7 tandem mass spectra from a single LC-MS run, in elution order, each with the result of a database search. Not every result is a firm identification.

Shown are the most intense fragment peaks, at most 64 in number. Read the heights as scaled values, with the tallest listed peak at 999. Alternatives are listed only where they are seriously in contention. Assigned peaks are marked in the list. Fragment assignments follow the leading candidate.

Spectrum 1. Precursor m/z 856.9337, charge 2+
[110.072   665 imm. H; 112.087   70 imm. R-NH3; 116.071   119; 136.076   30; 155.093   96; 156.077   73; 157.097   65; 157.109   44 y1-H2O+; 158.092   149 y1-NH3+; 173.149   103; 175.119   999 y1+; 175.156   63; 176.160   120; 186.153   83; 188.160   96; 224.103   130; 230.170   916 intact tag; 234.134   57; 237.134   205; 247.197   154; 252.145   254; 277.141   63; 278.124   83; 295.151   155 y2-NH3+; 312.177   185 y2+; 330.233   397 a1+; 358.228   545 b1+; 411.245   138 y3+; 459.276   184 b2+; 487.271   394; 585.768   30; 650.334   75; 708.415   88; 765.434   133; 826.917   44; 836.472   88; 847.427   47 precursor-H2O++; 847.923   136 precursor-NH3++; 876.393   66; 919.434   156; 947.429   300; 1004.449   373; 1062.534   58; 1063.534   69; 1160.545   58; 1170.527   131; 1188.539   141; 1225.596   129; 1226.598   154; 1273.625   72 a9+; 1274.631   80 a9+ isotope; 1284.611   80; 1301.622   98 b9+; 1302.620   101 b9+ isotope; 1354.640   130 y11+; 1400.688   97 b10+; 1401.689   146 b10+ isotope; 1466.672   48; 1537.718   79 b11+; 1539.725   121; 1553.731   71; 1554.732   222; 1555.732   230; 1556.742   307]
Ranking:
1. (+229.16)-QTSDGHWLM(+15.99)VHR via the M+1 peak | outside chance, 25%
2. (+229.16)-QTSDGHW(+15.99)LMVHR via the M+1 peak | outside chance, 15%
Localization is not certain.
Precursor neutral mass: 1711.853 Da (M+1 peak)

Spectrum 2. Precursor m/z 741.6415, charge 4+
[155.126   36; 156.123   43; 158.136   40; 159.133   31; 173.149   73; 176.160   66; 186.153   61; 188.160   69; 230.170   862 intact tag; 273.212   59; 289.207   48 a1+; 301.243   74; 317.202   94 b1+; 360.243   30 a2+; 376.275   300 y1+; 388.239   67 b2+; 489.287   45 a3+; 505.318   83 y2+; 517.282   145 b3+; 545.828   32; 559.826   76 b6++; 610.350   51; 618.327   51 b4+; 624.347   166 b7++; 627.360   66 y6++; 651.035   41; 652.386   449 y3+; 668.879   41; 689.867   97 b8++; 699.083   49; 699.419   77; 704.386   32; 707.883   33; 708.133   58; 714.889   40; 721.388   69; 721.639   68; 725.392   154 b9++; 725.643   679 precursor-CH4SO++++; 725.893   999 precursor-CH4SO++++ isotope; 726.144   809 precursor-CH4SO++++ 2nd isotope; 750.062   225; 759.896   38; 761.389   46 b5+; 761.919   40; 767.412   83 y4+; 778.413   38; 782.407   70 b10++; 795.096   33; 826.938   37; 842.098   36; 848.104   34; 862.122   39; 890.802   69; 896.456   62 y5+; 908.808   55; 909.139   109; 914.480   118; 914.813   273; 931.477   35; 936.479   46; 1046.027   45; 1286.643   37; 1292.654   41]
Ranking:
1. (+229.16)-SAETE(+14.02)K(+229.16)EMANM(+15.99)K(+229.16)EDFEK(+229.16) | probable, 90%
Modifications: a TMT 6/10/11-plex tag on the N-terminus, methylation on E5, a TMT 6/10/11-plex tag on K6, oxidation on M11, a TMT 6/10/11-plex tag on K12 and a TMT 6/10/11-plex tag on K17 | Chemical formula: C116[13C]16H215N25[15N]4O42S2 | Precursor error: -2.4 ppm | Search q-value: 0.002 | Precursor neutral mass: 2962.537 Da

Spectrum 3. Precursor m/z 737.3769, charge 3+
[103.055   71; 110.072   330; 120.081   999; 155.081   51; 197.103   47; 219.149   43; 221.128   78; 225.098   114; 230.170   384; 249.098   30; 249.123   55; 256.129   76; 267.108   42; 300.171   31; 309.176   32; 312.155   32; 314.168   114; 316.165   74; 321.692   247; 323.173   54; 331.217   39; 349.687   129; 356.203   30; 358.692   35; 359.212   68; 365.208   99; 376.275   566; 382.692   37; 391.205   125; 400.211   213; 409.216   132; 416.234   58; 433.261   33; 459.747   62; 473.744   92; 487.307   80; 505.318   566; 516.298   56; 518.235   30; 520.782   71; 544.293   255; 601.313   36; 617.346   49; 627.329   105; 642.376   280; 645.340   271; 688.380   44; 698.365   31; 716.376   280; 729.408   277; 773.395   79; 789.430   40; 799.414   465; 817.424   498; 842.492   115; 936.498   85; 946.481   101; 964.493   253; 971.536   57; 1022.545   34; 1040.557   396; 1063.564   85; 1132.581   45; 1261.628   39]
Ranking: unknown
Precursor neutral mass: 2209.109 Da

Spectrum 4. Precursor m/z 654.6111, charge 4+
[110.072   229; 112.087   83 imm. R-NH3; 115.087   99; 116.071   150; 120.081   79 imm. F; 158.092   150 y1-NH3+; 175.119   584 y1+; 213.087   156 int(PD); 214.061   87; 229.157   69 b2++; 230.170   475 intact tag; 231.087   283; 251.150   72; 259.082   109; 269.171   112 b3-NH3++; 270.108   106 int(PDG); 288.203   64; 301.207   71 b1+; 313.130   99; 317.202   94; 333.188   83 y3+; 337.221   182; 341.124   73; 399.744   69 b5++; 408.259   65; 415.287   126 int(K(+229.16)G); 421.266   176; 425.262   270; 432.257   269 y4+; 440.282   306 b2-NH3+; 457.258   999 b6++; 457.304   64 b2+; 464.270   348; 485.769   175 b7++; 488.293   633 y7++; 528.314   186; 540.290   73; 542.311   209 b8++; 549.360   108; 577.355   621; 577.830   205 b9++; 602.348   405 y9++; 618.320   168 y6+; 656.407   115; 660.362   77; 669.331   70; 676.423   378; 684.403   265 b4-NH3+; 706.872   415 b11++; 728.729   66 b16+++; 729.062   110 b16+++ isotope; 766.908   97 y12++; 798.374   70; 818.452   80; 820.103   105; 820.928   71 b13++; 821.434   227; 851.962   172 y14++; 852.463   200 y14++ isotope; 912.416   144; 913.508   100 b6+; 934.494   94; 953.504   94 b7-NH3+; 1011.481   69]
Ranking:
1. (+229.16)-ARPFPDGLAE(+14.02)DIDK(+229.16)GEVSAR | favoured, 70%
2. (+229.16)-ARPFPDGLAED(+14.02)IDK(+229.16)GEVSAR | outside chance, 15%
Localization is not certain.
Precursor neutral mass: 2614.415 Da

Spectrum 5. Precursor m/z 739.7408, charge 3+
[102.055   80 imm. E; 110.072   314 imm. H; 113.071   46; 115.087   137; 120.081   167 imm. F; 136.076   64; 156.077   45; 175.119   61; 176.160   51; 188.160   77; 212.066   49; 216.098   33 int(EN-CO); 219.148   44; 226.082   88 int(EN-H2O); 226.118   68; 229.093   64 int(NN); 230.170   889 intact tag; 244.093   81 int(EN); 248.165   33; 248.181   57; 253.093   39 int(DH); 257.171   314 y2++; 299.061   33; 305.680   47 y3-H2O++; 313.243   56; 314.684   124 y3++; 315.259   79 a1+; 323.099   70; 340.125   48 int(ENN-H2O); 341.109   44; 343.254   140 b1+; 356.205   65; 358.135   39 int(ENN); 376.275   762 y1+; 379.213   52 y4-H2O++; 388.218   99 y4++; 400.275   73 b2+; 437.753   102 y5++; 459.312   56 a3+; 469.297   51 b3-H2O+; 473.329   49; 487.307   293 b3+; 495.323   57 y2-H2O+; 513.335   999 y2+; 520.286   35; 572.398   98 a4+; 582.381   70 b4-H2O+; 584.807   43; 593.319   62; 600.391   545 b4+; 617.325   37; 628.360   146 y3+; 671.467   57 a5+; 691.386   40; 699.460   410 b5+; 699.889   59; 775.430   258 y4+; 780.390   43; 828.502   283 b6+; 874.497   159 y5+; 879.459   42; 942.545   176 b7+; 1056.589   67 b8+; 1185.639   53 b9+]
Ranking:
1. (+229.16)-LGSLVENNERVFDHK(+229.16) via the M+2 peak | favoured, 75%
2. (+229.16)-LGSLVENN(+0.98)ERVFDHK(+229.16) via the M+1 peak | outside chance, 15%
The 1 Da shift has two readings: isotope or deamidation.
Precursor neutral mass: 2216.201 Da (M+2 peak)

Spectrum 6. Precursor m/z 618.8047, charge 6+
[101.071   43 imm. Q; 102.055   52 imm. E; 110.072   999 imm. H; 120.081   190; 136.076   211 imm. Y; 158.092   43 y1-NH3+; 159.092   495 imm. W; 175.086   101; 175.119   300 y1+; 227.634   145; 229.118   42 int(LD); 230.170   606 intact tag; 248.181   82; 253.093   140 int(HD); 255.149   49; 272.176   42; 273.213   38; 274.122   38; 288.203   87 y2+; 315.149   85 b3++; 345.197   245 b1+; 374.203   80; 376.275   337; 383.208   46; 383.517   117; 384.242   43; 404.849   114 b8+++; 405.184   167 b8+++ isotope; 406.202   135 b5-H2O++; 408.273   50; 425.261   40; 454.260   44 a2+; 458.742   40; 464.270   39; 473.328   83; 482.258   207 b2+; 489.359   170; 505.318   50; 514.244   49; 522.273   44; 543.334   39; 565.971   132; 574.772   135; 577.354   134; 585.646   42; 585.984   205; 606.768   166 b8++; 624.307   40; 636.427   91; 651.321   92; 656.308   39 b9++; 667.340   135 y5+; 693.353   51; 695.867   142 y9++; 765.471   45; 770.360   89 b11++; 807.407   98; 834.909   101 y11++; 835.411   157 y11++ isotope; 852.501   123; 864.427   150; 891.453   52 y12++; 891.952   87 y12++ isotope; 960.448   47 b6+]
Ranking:
1. (+229.16)-DHM(+15.99)VTMHDVLDAQWLYDNHK(+229.16)DESYLR via the M+2 peak | probable, 90%
2. (+229.16)-DHMVTM(+15.99)HDVLDAQWLYDNHK(+229.16)DESYLR via the M+2 peak | outside chance, 5%
Localization is not certain.
Modifications: a TMT 6/10/11-plex tag on the N-terminus, oxidation on M3 and a TMT 6/10/11-plex tag on K20 | Chemical formula: C157[13C]8H247N41[15N]2O50S2 | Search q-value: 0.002 | Precursor neutral mass: 3706.785 Da (M+2 peak)

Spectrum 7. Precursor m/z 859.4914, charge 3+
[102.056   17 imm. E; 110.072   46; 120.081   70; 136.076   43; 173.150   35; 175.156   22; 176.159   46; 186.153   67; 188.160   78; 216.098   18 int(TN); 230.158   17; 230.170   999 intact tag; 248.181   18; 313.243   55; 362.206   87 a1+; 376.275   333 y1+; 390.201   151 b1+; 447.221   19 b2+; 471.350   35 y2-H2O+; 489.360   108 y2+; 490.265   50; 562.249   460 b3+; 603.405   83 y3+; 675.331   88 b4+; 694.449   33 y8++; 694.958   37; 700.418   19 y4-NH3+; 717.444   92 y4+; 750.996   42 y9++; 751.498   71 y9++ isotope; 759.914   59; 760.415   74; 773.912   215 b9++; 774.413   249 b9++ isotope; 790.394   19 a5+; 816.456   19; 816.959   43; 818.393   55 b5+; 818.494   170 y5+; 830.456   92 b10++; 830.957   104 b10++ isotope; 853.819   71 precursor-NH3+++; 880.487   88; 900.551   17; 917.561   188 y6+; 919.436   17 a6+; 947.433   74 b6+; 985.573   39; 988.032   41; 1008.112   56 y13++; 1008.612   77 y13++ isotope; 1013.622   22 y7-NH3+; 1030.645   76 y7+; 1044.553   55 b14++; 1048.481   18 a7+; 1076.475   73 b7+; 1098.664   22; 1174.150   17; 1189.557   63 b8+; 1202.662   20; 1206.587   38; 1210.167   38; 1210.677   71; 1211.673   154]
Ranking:
1. (+229.16)-C(+57.02)GDLE(+14.02)EELK(+229.16)IVTNNLK(+229.16) | probable, 85%
Modifications: a TMT 6/10/11-plex tag on the N-terminus, carbamidomethylation on C1, methylation on E5, a TMT 6/10/11-plex tag on K9 and a TMT 6/10/11-plex tag on K16 | Chemical formula: C104[13C]12H197N24[15N]3O35S | Precursor error: +0.9 ppm | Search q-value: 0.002 | Precursor neutral mass: 2575.452 Da

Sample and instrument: The sample was taken from Mus musculus. Conditions of this sample: strain: C57BL/6 background; material: tibialis anterior muscle; health: mixed: healthy and Duchenne muscular dystrophy models; multiplexed genotypes: wild type, mdx, mdx52 (3 mice each); fraction: IEF fraction 63. Protease for the digest: trypsin. Spectra were acquired by HCD fragmentation; the instrument was Q Exactive.